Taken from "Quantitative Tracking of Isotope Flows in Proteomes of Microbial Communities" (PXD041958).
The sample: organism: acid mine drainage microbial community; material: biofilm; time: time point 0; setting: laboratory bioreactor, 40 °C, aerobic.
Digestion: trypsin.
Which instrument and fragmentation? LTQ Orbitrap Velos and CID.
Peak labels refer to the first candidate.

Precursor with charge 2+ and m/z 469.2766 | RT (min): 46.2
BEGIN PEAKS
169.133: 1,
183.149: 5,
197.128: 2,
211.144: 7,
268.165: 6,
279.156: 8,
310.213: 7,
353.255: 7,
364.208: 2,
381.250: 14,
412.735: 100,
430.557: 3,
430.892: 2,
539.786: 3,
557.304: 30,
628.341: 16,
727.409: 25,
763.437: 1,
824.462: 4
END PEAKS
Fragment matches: int. PV-CO = 169.133; a2 = 183.149; int. PV = 197.128; b2 = 211.144; int. PVA = 268.165; y5++ = 279.156; b3 = 310.213; a4 = 353.255; y7++ = 364.208; b4 = 381.250; y8++ = 412.735; y5 = 557.304; y6 = 628.341; y7 = 727.409; b8 = 763.437; y8 = 824.462
Top hit: IPVAPGVQ[+0.9840]R, very likely
Chemical formula: C42H72N12O12
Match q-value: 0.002
Neutral mass: 936.539 Da
Residues whose order the peaks leave open: P5-Q8